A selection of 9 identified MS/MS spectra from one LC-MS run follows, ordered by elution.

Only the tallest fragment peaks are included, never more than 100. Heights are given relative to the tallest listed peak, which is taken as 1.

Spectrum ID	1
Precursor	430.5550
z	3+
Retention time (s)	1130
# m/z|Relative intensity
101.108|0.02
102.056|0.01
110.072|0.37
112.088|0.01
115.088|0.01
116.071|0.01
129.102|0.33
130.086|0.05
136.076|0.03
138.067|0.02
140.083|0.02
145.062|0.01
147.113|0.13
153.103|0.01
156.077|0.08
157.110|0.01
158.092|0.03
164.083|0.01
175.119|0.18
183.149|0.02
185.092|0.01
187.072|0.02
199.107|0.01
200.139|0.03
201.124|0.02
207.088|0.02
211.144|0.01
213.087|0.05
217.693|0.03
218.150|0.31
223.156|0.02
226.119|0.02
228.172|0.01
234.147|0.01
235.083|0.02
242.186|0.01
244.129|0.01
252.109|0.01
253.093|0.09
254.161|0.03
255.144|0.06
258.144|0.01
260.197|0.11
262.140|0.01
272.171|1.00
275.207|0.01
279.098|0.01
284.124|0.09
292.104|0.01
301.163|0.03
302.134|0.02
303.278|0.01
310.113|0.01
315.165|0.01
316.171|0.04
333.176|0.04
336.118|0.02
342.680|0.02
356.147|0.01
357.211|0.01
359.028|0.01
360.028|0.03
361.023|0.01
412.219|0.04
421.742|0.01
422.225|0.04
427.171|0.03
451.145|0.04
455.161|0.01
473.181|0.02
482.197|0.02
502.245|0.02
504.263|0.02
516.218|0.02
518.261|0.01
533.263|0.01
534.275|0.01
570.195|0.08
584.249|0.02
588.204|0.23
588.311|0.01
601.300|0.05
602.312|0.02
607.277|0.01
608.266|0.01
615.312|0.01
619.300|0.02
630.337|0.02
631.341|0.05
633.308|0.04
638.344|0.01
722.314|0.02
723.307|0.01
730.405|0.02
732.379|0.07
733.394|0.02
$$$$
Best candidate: NHETVAAEYKK, strong
Ion assignments:
- imm(K), 101.108
- imm(E), 102.056
- imm(H), 110.072
- y1-H2O, 129.102
- y1-NH3, 130.086
- imm(Y), 136.076
- y1, 147.113
- b2-NH3, 235.083
- b2, 252.109
- y2, 275.207
- b4, 482.197
- y10 2+, 588.311
- y5, 638.344

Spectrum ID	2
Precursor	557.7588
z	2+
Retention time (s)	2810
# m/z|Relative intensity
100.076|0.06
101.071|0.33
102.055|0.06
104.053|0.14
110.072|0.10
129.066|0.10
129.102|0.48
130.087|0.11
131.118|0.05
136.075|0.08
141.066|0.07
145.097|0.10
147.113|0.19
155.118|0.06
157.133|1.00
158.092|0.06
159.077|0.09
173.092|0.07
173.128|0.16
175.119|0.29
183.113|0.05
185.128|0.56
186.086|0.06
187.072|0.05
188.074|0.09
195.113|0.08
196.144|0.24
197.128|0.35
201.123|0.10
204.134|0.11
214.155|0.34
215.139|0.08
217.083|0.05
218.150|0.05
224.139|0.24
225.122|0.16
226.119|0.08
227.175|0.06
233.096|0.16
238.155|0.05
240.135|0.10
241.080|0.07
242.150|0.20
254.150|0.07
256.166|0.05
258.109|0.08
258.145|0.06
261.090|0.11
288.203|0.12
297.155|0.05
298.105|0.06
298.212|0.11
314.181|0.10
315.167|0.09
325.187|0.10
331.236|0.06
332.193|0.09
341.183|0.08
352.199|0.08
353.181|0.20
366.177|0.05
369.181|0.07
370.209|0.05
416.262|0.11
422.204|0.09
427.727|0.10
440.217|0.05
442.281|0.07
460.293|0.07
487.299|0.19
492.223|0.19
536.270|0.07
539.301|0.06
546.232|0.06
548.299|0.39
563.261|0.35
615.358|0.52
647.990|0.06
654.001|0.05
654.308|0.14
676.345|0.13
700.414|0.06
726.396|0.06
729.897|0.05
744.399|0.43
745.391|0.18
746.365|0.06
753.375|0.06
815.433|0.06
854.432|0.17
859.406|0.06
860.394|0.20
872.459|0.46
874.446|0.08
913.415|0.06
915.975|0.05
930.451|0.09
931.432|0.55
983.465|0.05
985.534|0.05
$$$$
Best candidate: METVSGYEAK, strong
Ion assignments:
- imm(E), 102.055
- imm(M), 104.053
- y1-H2O, 129.102
- y1-NH3, 130.087
- imm(Y), 136.075
- y1, 147.113
- y2-NH3, 201.123
- y2, 218.150
- a2, 233.096
- b2, 261.090
- y6, 654.308
- y7, 753.375
- y9, 983.465
Probable second peptide in the scan: QLQEGAAQLR, charge 2, m/z 557.31; its peaks: y1 175.119, b2 242.150, y2 288.203, b3 370.209, y3 416.262, y4 487.299, y6 615.358, y7 744.399, y8 872.459, y9 985.534

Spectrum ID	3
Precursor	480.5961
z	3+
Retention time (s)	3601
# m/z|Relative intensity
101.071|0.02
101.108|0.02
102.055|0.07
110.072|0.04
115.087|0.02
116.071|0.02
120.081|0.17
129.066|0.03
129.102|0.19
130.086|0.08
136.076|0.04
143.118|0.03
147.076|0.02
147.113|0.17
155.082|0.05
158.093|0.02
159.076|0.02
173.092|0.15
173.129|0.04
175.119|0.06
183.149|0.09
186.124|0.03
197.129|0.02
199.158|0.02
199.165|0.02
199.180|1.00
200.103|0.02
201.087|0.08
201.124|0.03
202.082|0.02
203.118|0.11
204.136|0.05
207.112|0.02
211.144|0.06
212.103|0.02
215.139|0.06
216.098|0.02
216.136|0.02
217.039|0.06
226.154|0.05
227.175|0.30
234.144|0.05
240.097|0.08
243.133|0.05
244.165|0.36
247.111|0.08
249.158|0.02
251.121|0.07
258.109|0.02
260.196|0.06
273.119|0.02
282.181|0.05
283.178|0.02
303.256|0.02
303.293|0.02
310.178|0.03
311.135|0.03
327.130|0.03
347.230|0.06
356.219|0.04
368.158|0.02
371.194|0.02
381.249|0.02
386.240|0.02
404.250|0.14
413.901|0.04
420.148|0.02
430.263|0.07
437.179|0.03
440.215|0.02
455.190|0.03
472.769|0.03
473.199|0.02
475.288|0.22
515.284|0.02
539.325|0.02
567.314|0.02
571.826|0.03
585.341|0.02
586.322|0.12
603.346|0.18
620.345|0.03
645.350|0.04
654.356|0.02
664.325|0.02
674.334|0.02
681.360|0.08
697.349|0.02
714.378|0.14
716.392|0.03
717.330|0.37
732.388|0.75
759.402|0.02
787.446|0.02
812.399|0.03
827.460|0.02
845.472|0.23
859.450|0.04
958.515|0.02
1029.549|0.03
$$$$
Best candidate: AEPLAVGKEDPVSK, strong
Ion assignments:
- imm(K), 101.108
- imm(E), 102.055
- y1-H2O, 129.102
- y1-NH3, 130.086
- y1, 147.113
- a2, 173.092
- b2, 201.087
- y2-H2O, 216.136
- y2, 234.144
- y12 3+, 413.901
- y4, 430.263
- y10 2+, 515.284
- y11 2+, 571.826
- y12 2+, 620.345
- y6, 674.334
- y8, 859.450
- y9, 958.515
- y10, 1029.549
Probable second peptide in the scan: LLEQAGSLK, charge 2, m/z 479.78; its peaks: b2 227.175, y2 260.196, y3 347.230, b3 356.219, y4 404.250, y5 475.288, y6 603.346, y7 732.388, y8 845.472

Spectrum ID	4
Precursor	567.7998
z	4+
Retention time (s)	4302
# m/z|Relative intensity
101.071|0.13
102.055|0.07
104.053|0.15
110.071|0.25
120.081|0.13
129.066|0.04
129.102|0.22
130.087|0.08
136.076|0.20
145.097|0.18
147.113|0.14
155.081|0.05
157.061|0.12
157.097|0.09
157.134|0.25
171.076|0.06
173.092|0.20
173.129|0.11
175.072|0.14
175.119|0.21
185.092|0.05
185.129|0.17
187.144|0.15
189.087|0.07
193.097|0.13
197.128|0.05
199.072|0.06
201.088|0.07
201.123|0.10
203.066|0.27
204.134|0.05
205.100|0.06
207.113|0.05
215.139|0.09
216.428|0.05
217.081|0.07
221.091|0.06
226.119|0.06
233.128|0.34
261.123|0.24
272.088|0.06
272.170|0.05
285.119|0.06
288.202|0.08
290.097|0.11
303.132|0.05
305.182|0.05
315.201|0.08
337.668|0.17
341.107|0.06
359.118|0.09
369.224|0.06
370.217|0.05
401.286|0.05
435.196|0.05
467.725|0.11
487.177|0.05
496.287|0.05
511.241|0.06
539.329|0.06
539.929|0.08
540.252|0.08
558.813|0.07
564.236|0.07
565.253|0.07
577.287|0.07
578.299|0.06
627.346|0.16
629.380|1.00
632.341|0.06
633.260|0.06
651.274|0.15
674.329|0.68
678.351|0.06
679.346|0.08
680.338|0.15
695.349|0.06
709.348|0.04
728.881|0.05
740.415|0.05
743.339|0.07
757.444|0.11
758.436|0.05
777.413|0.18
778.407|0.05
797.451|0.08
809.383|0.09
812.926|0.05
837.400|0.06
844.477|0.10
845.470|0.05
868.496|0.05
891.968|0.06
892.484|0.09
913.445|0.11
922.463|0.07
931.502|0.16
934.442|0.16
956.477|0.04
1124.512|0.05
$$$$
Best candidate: LATAESAAPHGSLGHAGLPQSPAK, strong
Ion assignments:
- imm(Q), 101.071
- imm(E), 102.055
- imm(H), 110.071
- y1-H2O, 129.102
- y1-NH3, 130.087
- y1, 147.113
- a2, 157.134
- b2, 185.129
- y2-NH3, 201.123
- y3, 315.201
- y6, 627.346
- y22 3+, 695.349
- y15 2+, 728.881
- y16 2+, 777.413
- y8, 797.451
- y17 2+, 812.926
- y9, 868.496
- y19 2+, 891.968
- y20 2+, 956.477

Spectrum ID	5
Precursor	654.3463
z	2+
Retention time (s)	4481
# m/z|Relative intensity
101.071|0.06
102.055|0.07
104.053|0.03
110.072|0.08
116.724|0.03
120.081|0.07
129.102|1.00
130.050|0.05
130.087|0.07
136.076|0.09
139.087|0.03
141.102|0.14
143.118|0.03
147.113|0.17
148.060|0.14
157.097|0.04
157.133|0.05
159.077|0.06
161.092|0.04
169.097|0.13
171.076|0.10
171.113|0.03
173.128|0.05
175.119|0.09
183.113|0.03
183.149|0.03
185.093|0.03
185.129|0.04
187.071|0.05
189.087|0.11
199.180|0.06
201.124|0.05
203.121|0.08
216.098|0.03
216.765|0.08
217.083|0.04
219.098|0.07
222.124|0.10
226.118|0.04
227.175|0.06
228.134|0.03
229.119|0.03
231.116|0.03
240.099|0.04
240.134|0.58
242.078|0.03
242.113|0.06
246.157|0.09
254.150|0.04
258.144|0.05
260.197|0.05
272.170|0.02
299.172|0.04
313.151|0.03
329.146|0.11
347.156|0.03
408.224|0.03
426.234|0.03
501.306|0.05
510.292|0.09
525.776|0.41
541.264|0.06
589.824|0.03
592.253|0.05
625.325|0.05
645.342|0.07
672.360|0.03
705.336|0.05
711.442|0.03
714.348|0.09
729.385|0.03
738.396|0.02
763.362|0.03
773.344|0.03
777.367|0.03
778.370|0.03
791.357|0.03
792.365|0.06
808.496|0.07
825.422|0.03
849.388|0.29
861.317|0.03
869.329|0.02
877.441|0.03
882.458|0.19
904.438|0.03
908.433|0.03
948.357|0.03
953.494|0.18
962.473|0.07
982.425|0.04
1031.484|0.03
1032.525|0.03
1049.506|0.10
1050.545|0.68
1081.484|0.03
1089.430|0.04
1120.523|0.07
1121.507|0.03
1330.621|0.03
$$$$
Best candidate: EKPAGSIDSYLK, very strong
Ion assignments:
- a1, 102.055
- y1-H2O, 129.102
- y1-NH3, 130.087
- imm(Y), 136.076
- y1, 147.113
- internal-AGS, 216.098
- internal-PAG, 226.118
- b2-H2O, 240.134
- b2, 258.144
- y2, 260.197
- internal-PAGS, 313.151
- b4-H2O, 408.224
- b4, 426.234
- y4, 510.292
- y10 2+, 525.776
- internal-PAGSID, 541.264
- y11 2+, 589.824
- y5, 625.325
- precursor-H2O 2+, 645.342
- y6, 738.396
- y8, 882.458
- y9, 953.494
- y10, 1050.545
Probable second peptide in the scan: TSASIGSLC[+57.0215]ADAR, charge 2, m/z 654.82; its peaks: y1 175.119, b2 189.087, y2 246.157, b4 347.156, y5 592.253, y6 705.336, y7 792.365, y8 849.388, y9 962.473, y10 1049.506

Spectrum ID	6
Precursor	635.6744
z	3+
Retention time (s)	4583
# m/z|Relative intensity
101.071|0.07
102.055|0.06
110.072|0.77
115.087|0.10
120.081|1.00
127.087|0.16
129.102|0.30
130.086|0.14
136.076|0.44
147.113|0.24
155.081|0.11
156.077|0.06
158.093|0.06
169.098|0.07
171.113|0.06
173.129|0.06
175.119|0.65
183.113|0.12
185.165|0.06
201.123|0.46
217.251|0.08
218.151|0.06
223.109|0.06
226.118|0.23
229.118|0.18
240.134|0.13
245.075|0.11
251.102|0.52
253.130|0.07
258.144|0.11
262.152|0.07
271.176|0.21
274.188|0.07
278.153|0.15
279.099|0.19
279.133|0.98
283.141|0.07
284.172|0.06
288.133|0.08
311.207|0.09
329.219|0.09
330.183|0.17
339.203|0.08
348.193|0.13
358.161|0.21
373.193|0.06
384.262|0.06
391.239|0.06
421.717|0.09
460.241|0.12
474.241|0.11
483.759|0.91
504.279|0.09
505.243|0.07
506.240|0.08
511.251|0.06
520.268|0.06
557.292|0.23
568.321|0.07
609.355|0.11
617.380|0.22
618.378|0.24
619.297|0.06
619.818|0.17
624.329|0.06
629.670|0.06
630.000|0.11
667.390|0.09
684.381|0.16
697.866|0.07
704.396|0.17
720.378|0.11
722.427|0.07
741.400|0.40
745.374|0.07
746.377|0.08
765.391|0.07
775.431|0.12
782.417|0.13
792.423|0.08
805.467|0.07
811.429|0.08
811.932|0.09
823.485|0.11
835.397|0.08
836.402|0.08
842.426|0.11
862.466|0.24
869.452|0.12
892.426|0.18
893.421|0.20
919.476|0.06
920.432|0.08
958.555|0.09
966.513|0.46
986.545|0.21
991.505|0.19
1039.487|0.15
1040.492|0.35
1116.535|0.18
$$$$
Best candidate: GNRPAILTYHDVGLNHK, very strong
Ion assignments:
- imm(H), 110.072
- y1-H2O, 129.102
- y1-NH3, 130.086
- imm(Y), 136.076
- y1, 147.113
- b3-NH3 2+, 156.077
- y2, 284.172
- y8 2+, 460.241
- y5, 568.321
- b6, 609.355
- b11 2+, 619.818
- precursor-H2O 3+, 629.670
- precursor-NH3 3+, 630.000
- y6, 667.390
- b13 2+, 697.866
- b7, 722.427
- y7-NH3, 765.391
- y7, 782.417
- b8-H2O, 805.467
- b15 2+, 811.429
- b15 2+ isotope, 811.932
- b8, 823.485
- y8, 919.476
- a9, 958.555
- b9, 986.545

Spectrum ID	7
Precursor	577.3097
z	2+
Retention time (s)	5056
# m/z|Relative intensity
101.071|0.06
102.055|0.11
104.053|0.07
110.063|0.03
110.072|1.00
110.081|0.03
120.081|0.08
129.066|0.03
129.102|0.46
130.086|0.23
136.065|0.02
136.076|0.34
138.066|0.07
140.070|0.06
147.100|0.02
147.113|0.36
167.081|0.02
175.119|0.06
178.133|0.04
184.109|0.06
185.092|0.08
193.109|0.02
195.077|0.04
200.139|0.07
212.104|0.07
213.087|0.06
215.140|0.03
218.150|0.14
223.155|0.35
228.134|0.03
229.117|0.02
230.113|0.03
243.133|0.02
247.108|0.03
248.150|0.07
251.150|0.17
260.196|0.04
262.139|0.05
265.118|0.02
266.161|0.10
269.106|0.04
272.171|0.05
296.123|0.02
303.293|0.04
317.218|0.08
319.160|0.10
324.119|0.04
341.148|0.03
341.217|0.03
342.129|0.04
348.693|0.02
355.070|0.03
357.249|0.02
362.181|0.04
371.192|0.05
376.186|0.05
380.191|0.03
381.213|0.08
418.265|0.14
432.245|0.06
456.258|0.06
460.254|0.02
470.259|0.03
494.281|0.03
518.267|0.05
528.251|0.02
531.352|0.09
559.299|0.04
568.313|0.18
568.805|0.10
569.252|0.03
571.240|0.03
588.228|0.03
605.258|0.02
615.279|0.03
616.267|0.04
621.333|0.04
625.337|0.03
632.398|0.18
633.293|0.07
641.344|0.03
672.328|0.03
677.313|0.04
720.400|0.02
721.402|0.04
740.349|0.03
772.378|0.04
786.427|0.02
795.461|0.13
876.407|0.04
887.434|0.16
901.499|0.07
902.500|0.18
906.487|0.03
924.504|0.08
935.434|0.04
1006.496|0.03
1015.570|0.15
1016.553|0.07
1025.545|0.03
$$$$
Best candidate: QTEYTLTGLK, very strong
Ion assignments:
- a1, 101.071
- imm(E), 102.055
- y1-H2O, 129.102
- y1-NH3, 130.086
- imm(Y), 136.076
- y1, 147.113
- b2-H2O, 212.104
- b2-NH3, 213.087
- b2, 230.113
- y2, 260.196
- y3, 317.218
- b3-H2O, 341.148
- b3-NH3, 342.129
- y4, 418.265
- y5, 531.352
- b5-H2O, 605.258
- y6, 632.398
- y7, 795.461
- b8-H2O, 876.407
- y8-H2O, 906.487
- y8, 924.504
- y9, 1025.545
Probable second peptide in the scan: HIEIQVLGDK, charge 2, m/z 576.33; its peaks: b2 251.150, y2 262.139, y3 319.160, b3 380.191, y4 432.245, b5 621.333, b6 720.400, y8 901.499

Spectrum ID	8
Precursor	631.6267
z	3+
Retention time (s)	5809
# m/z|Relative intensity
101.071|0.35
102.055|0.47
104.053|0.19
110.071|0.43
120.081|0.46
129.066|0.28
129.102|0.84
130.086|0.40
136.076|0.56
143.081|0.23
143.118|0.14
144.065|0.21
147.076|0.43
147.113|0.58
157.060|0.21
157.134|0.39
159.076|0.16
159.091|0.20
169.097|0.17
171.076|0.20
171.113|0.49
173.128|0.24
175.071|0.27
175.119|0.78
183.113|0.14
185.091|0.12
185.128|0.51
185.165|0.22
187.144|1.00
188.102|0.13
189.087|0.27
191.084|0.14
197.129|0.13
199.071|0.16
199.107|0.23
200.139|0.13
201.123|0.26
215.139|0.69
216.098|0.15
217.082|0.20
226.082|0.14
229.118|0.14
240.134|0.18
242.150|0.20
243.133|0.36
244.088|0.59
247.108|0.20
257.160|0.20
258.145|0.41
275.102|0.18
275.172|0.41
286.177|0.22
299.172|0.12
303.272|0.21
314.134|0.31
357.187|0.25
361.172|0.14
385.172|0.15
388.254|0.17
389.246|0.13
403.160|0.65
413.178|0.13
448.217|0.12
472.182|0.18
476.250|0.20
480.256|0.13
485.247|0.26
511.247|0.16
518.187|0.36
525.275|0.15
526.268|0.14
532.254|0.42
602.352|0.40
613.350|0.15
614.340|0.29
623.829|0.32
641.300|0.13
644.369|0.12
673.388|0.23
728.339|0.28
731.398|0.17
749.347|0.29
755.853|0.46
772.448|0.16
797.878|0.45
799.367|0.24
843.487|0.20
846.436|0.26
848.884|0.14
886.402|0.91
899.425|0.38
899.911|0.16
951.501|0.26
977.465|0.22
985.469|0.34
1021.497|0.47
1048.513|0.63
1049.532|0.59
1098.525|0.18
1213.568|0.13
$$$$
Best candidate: SSSMSSIDLVSASDDVHR, very strong
Ion assignments:
- imm(M), 104.053
- imm(H), 110.071
- a2, 147.076
- b2-H2O, 157.060
- b2, 175.071
- y1, 175.119
- y4, 526.268
- y5, 641.300
- y6, 728.339
- y7, 799.367
- y8, 886.402
- y9, 985.469
- y11, 1213.568

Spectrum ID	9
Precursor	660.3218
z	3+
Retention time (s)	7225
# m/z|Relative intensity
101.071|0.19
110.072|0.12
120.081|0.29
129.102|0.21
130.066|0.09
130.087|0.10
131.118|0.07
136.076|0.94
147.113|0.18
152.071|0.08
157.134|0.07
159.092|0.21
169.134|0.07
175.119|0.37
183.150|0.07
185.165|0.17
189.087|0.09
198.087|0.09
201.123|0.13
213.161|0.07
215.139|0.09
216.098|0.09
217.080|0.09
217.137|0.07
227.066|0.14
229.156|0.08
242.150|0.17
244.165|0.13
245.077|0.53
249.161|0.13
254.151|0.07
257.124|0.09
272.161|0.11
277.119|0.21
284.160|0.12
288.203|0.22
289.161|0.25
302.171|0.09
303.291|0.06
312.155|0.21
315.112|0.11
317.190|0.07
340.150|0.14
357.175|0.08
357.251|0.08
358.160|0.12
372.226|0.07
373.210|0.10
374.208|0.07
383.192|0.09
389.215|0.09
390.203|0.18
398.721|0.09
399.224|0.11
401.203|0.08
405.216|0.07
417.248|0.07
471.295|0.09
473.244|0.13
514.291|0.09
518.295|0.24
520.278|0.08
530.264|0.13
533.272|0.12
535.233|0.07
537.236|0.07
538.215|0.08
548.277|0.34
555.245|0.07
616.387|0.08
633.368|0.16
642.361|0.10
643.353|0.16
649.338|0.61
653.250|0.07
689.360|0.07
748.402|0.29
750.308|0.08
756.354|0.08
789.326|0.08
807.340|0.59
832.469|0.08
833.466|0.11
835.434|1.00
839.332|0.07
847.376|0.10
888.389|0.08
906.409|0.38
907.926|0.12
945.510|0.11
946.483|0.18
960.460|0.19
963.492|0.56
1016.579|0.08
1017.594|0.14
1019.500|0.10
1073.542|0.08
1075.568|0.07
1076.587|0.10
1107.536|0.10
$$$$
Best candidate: YLQQPGC[+57.0215]LLVGTNMDNR, very strong
Ion assignments:
- imm(Q), 101.071
- imm(Y), 136.076
- y1, 175.119
- a2, 249.161
- y2, 289.161
- internal-PGC[+57.0215], 315.112
- b3, 405.216
- b4, 533.272
- y4, 535.233
- y7-H2O, 789.326
- y7, 807.340
- b7, 847.376
- y8, 906.409
- b8, 960.460
- y9, 1019.500
- b9, 1073.542

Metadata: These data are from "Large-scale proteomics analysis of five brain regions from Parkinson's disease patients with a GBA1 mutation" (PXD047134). The sample was prepared from Homo sapiens. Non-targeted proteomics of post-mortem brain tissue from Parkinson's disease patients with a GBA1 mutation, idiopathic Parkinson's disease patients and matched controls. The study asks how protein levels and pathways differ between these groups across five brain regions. Sample conditions: material: brain tissue; clinical group: idiopathic Parkinson's disease. The peptides come from proteins digested with trypsin. Data were collected with HCD fragmentation on Q Exactive HF.